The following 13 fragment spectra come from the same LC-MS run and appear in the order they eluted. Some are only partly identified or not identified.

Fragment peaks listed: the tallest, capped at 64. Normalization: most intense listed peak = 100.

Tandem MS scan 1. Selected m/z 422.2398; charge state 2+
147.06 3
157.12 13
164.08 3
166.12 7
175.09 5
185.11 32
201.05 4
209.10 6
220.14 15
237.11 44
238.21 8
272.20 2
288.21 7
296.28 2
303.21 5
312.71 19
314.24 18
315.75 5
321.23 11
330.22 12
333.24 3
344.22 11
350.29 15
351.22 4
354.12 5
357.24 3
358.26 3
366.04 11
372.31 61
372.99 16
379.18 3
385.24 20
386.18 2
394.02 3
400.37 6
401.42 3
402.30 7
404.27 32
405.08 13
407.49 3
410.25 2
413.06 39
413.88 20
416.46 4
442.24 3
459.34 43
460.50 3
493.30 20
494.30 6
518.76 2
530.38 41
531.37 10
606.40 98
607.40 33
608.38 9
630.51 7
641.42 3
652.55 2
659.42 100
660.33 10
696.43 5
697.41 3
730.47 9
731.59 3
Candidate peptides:
#1 LAEAGNLR - firm, 99%
Bonds covered: 7 of 7
Observed mass: 842.465 Da
Residues whose order the peaks leave open: none
Assignments:
- a2 or y1-H2O, 157.12
- y1, 175.09
- b2, 185.11
- y2, 288.21
- b3-H2O, 296.28
- b3, 314.24
- y6-H2O++, 321.23
- y6++, 330.22
- y7++, 366.04
- b4, 385.24
- b4 13C, 386.18
- y3, 402.30
- precursor-H2O++, 413.06
- b5, 442.24
- y4, 459.34
- y4 13C, 460.50
- y5, 530.38
- y5 13C, 531.37
- y6, 659.42
- y6 13C, 660.33
- y7, 730.47
- y7 13C, 731.59

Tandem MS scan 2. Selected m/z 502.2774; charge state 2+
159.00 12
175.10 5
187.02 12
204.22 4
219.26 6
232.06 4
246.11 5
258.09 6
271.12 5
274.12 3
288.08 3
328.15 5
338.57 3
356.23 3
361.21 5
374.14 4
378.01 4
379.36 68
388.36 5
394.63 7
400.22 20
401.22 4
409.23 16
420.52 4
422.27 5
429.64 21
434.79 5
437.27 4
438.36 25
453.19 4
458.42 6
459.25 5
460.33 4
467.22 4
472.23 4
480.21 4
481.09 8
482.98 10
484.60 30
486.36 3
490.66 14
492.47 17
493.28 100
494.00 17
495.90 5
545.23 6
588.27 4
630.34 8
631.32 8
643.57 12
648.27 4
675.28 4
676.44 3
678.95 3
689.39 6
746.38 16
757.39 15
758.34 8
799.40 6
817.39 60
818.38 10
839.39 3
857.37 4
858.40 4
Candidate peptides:
#1 SVAGTQVDVK - firm, 99%
Bonds covered: 7 of 9
Observed mass: 1002.540 Da
Residues whose order the peaks leave open: S1-V2, Q6-V7
Assignments:
- a2, 159.00
- b2, 187.02
- y2, 246.11
- b3, 258.09
- y3, 361.21
- y8-H2O++, 400.22
- y8++, 409.23
- precursor-H2O++, 493.28
- precursor-NH3++, 494.00
- y5, 588.27
- y6, 689.39
- y7, 746.38
- b8, 758.34
- y8-H2O, 799.40
- y8, 817.39
- y8 13C, 818.38
- b9-H2O, 839.39
- b9, 857.37

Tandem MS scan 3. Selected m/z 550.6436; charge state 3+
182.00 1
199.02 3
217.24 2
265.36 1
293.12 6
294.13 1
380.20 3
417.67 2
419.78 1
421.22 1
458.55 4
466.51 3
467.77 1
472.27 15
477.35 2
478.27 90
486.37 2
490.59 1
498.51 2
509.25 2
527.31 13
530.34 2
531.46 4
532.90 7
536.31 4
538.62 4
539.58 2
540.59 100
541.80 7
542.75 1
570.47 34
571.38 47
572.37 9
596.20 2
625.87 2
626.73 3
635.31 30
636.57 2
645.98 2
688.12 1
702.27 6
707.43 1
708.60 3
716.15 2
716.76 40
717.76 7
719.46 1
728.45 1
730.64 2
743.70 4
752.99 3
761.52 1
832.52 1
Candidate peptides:
#1 TVRVDHRDNPVLTK - fair, 75%
Observed mass: 1648.909 Da
Assignments:
- y8++, 472.27
- y9-H2O++, 531.46
- y9++, 540.59
- b5, 571.38
- b5 13C, 572.37

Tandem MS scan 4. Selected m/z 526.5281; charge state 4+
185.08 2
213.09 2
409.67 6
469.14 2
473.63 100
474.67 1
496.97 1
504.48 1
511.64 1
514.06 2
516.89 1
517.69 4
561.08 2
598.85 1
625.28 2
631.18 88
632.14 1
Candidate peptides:
#1 LVPLSHDDDKEVVSVHSAR - good, 90%
Bonds covered: 2 of 18
Observed mass: 2102.083 Da
Residues whose order the peaks leave open: L1-V2, P3-D8, D9-R19
Assignments:
- a2, 185.08
- b2, 213.09
- y11+++, 409.67
- y17+++, 631.18

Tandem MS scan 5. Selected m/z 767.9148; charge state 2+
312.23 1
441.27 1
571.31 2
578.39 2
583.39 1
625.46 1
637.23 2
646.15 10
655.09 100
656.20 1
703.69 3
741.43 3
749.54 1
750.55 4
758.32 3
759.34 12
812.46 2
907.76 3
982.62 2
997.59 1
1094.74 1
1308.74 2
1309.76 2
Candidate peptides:
#1 LIPAGTGLAYHEHR - firm, 99%
Bonds covered: 6 of 13
Observed mass: 1533.815 Da
Residues whose order the peaks leave open: P3-L8, H13-R14
Assignments:
- y2, 312.23
- y3, 441.27
- y4, 578.39
- y12-H2O++, 646.15
- y12++, 655.09
- y5, 741.43
- y6, 812.46
- b11, 1094.74
- y12, 1308.74
- y12 13C, 1309.76

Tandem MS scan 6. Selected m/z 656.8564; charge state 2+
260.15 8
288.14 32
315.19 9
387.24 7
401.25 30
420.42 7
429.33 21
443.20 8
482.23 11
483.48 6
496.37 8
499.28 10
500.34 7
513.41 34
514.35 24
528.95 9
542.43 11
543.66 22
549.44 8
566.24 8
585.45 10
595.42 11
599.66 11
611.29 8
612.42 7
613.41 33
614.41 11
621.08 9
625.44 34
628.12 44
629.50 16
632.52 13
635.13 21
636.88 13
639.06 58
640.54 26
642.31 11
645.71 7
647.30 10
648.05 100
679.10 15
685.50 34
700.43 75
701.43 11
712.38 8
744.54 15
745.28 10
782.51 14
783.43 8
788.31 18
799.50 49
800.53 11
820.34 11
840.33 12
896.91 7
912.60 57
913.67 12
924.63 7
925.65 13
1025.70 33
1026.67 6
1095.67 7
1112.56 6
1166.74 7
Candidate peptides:
#1 TWILVSNGSHAK - firm, 99%
Bonds covered: 7 of 11
Observed mass: 1311.698 Da
Residues whose order the peaks leave open: T1-W2, S6-N7, G8-H10
Assignments:
- a2, 260.15
- b2, 288.14
- b3, 401.25
- y5-NH3, 482.23
- b4-H2O, 496.37
- y5, 499.28
- y10++, 513.41
- b4, 514.35
- a5, 585.45
- b5-H2O, 595.42
- y6 or b5, 613.41
- precursor-H2O++, 648.05
- y7, 700.43
- y7 13C, 701.43
- y8, 799.50
- y8 13C, 800.53
- y9, 912.60
- y9 13C, 913.67
- y10, 1025.70
- y10 13C, 1026.67
- b10, 1095.67
- b11, 1166.74

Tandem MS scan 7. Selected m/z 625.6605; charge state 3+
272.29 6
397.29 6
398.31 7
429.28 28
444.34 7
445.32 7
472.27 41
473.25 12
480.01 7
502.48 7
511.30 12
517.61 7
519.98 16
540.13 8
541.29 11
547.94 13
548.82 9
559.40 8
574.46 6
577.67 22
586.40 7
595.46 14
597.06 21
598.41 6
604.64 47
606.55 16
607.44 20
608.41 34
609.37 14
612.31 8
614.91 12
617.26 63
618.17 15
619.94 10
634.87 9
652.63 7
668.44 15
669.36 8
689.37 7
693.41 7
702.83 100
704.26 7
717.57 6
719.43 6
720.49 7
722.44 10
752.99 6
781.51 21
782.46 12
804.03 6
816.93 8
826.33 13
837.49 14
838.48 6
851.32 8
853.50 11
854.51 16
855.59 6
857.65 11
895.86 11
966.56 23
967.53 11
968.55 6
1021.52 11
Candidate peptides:
#1 AERDPVLKEDDYGLVR - firm, 99%
Bonds covered: 8 of 15
Observed mass: 1873.960 Da
Residues whose order the peaks leave open: A1-D4, P5-V6, G13-R16
Assignments:
- y4, 444.34
- b4, 472.27
- b4 13C, 473.25
- b9++, 519.98
- y9++, 547.94
- b10++, 577.67
- y10++, 604.64
- y5, 607.44
- precursor-H2O+++, 619.94
- b11++, 634.87
- b6, 668.44
- b6 13C, 669.36
- y12-H2O++, 693.41
- y12++, 702.83
- y6, 722.44
- b7, 781.51
- b7 13C, 782.46
- y7, 837.49
- y7 13C, 838.48
- y8, 966.56
- y8 13C, 967.53

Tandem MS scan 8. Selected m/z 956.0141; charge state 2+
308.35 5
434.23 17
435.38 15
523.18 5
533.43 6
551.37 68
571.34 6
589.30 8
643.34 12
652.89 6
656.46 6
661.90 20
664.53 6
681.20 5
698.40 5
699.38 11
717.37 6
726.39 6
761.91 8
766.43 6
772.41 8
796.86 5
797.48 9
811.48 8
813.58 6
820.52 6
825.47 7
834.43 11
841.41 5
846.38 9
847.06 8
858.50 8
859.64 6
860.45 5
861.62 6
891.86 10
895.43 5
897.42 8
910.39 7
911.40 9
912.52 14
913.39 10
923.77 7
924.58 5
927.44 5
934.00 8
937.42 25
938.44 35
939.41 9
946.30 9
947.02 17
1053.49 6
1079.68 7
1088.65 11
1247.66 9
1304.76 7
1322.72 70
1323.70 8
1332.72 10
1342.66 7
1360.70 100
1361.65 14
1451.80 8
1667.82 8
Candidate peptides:
#1 AFVAAEPHTEGHIPPLPK - firm, 99%
Bonds covered: 10 of 17
Observed mass: 1910.014 Da
Residues whose order the peaks leave open: A1-F2, P7-H8, T9-E10, G11-H12, P14-L16, P17-K18
Assignments:
- y5-H2O, 533.43
- y5, 551.37
- b6-H2O, 571.34
- b6, 589.30
- y12-H2O++, 652.89
- y12++, 661.90
- y6, 664.53
- y13-H2O++, 717.37
- y13++, 726.39
- y14++, 761.91
- y15++, 797.48
- b16++, 834.43
- y16++, 847.06
- y8, 858.50
- precursor-H2O++, 947.02
- b10, 1053.49
- y10, 1088.65
- b12, 1247.66
- y12-H2O, 1304.76
- y12, 1322.72
- y12 13C, 1323.70
- a13, 1332.72
- b13-H2O, 1342.66
- b13, 1360.70
- b13 13C, 1361.65
- y13, 1451.80
- b16, 1667.82

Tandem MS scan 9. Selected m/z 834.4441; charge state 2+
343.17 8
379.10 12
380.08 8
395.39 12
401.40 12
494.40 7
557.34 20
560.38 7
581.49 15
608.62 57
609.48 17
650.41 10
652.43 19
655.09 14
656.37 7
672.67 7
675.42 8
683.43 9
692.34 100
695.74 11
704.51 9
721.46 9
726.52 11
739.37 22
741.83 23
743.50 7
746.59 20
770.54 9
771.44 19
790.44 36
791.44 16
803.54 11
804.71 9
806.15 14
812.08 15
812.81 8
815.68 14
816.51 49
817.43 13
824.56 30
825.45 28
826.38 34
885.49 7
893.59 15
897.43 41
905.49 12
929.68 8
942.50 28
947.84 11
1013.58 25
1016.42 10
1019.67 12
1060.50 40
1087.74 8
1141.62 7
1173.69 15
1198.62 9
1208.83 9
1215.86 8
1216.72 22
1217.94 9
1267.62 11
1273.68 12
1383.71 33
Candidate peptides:
#1 ANVPLLYASSASVYGR - firm, 99%
Bonds covered: 11 of 15
Observed mass: 1666.874 Da
Residues whose order the peaks leave open: A1-N2, P4-L5, Y14-R16
Assignments:
- y4, 494.40
- y6, 652.43
- y13++, 692.34
- y7, 739.37
- y14++, 741.83
- a7, 743.50
- b7, 771.44
- b8-H2O, 824.56
- y8, 826.38
- y9, 897.43
- b10, 1016.42
- y10, 1060.50
- b11, 1087.74
- y11, 1173.69
- b13, 1273.68
- y13, 1383.71

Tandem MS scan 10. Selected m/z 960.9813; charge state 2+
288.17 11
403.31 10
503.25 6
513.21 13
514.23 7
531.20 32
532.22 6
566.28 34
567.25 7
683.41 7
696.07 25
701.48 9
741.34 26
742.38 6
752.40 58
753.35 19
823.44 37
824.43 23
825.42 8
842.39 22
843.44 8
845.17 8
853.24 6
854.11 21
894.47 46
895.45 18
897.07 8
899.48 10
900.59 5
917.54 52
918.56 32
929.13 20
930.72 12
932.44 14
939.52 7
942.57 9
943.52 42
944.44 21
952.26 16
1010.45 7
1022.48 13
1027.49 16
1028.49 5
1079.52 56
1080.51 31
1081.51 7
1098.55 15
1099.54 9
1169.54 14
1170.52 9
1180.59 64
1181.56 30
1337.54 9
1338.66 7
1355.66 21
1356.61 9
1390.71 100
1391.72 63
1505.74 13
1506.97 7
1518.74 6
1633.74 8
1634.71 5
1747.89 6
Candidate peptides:
#1 LTNSDPITGQAAWYDLR - firm, 99%
Bonds covered: 12 of 16
Observed mass: 1919.948 Da
Residues whose order the peaks leave open: L1-T2, N3-S4, P6-I7, L16-R17
Assignments:
- y2, 288.17
- y3, 403.31
- a5, 503.25
- b5-H2O, 513.21
- b5, 531.20
- b5 13C, 532.22
- y4, 566.28
- y4 13C, 567.25
- y12++, 696.07
- b7, 741.34
- b7 13C, 742.38
- y5, 752.40
- y5 13C, 753.35
- y6, 823.44
- b8, 842.39
- b8 13C, 843.44
- y15++, 854.11
- y7, 894.47
- y7 13C, 895.45
- b9, 899.48
- b9 13C, 900.59
- precursor-H2O++, 952.26
- b10-NH3, 1010.45
- y8, 1022.48
- b10, 1027.49
- b10 13C, 1028.49
- y9, 1079.52
- y9 13C, 1080.51
- b11, 1098.55
- b11 13C, 1099.54
- b12, 1169.54
- b12 13C, 1170.52
- y10, 1180.59
- y10 13C, 1181.56
- b13, 1355.66
- b13 13C, 1356.61
- y12, 1390.71
- y12 13C, 1391.72
- y13, 1505.74
- b14, 1518.74
- b15, 1633.74
- b15 13C, 1634.71

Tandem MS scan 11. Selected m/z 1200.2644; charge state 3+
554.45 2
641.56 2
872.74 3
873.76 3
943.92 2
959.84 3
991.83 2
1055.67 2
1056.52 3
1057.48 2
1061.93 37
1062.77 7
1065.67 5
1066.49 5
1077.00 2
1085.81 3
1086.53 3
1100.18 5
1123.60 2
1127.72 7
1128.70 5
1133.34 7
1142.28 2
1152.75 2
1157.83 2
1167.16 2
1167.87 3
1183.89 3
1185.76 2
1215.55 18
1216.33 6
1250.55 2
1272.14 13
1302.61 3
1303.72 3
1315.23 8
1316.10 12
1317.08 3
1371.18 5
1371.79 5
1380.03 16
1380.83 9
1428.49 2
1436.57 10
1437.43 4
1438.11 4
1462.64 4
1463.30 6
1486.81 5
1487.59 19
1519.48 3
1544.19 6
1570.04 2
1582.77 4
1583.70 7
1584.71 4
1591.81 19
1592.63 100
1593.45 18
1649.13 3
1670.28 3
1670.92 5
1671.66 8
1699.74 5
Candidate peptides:
#1 AMTLPITIESLPSDMNAKDEGQEPASPSQKGDIK - good, 90%
Bonds covered: 9 of 33
Observed mass: 3597.771 Da
Residues whose order the peaks leave open: A1-L4, P5-I6, S10-L11, P12-D14, M15-E23, P24-D32, I33-K34
Assignments:
- y30+++, 1061.93
- y20++, 1065.67
- y11, 1127.72
- y11 13C, 1128.70
- y23++, 1215.55
- y25++, 1315.23
- y26++, 1380.03
- y27++, 1436.57
- y28++, 1486.81
- y30++, 1591.81
- b32++, 1670.28

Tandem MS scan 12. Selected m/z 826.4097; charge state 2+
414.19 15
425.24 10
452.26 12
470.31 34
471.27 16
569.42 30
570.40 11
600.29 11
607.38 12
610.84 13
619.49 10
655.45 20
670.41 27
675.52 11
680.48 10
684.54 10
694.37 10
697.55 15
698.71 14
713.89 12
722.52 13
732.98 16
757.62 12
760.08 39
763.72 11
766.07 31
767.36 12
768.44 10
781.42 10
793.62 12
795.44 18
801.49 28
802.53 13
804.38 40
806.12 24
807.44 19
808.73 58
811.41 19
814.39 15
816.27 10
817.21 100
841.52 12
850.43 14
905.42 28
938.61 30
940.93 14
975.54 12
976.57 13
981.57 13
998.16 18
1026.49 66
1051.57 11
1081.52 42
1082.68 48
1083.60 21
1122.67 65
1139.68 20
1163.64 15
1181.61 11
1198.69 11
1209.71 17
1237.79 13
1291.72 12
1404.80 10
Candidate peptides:
#1 EGANASPALFSAVFDR - firm, 99%
Bonds covered: 5 of 15
Observed mass: 1650.805 Da
Residues whose order the peaks leave open: E1-A5, P7-L9, A12-R16
Assignments:
- b5-H2O, 425.24
- y5, 607.38
- b8-H2O, 680.48
- y6, 694.37
- b9, 811.41
- precursor-H2O++, 817.21
- y7, 841.52
- y10, 1122.67
- b13-NH3, 1198.69
- y11, 1209.71

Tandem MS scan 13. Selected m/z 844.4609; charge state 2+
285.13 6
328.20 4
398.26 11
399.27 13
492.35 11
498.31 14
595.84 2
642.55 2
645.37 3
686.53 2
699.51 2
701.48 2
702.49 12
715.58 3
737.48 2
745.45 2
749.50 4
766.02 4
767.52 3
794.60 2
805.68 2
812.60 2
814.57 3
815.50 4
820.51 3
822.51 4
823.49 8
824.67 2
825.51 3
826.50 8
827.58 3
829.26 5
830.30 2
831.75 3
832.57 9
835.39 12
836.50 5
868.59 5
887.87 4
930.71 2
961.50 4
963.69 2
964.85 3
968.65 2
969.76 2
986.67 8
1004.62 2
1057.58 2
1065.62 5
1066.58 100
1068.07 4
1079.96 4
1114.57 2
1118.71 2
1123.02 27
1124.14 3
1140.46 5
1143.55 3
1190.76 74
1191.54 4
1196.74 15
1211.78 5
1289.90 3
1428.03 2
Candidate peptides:
#1 DVLAVPYDIPIPGYR - firm, 99%
Bonds covered: 8 of 14
Observed mass: 1686.907 Da
Residues whose order the peaks leave open: D1-V2, P6-Y7, P10-I11, P12-R15
Assignments:
- b3, 328.20
- b4, 399.27
- y4, 492.35
- b5, 498.31
- y10++, 595.84
- y6, 702.49
- y13++, 737.48
- y7, 815.50
- precursor-H2O++, 835.39
- y8, 930.71
- b9-H2O, 968.65
- b9, 986.67
- b10-H2O, 1065.62
- b10-NH3, 1066.58
- y10, 1190.76
- b11, 1196.74
- y11, 1289.90

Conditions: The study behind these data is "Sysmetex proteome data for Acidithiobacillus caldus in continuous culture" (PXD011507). The sample comes from Acidithiobacillus caldus. Experimental condition: strain: DSM 8584; genome: GCF_000175575.2; setting: axenic continuous culture, 38 °C; medium: Mackintosh basal salt medium with 5 mM potassium tetrathionate, pH 2.0. Proteins were proteolysed with trypsin. Spectra were recorded on LTQ Orbitrap Elite using CID fragmentation. Fragment masses are of low resolution, good to about 0.5 m/z.